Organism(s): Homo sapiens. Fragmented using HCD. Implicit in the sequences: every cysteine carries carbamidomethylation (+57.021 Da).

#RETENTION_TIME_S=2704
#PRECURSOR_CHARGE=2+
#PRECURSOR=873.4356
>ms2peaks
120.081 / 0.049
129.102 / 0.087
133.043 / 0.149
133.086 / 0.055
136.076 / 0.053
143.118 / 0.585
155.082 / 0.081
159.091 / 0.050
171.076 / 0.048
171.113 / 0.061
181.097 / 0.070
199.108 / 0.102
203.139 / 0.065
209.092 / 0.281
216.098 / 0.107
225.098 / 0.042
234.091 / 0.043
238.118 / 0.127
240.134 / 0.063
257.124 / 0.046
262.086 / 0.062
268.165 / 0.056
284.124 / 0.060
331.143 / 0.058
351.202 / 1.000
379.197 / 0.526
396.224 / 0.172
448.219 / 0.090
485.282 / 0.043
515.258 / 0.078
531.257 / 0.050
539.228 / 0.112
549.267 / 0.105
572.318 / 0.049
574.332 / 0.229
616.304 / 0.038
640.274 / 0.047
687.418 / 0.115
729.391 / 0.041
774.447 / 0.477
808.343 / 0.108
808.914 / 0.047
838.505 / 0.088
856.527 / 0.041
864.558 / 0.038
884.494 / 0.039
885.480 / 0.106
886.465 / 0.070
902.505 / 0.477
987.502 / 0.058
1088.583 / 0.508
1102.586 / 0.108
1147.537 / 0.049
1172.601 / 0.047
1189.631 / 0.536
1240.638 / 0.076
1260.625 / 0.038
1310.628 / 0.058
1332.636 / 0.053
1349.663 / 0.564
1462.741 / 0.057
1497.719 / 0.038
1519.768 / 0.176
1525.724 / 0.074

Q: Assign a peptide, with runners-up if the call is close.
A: EPGLCTWQSLRSQIA - high

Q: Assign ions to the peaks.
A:
203.14	y2 +IA
574.33	y5 +RSQ
687.42	y6 +L
774.45	y7 +S
902.51	y8 +Q
1088.58	y9 +W
1189.63	y10 +T
1349.66	y11 +C
1462.74	y12 +L
1519.77	y13 +G
808.91	y14^2 +P
284.12	b3 +EPG
884.49	y8-H2O
885.48	y8-NH3
1172.60	y10-NH3
1332.64	y11-NH3
209.09	b2-H2O
379.20	b4-H2O
539.23	b5-H2O
640.27	b6-H2O
1310.63	b11-H2O
1525.72	b13-H2O
199.11	a2
143.12	int. GL-CO
155.08	int. PG
171.11	int. GL
216.10	int. QS
234.09	int. CT-CO
262.09	int. CT
268.17	int. PGL
331.14	int. GLC
485.28	int. QSLR
515.26	int. WQSL
133.04	immonium C(cam)
159.09	immonium W

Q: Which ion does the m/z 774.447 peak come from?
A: The ion at m/z 774.447 is y7, corresponding to the last 7 residues (SLRSQIA), charge 1+.

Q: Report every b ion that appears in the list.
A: b3.

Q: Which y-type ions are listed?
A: y2, y5, y6, y7, y8, y9, y10, y11, y12, y13 and y14.

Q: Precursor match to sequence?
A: That is an error of 0.0 ppm, since the calculated m/z is 873.4356.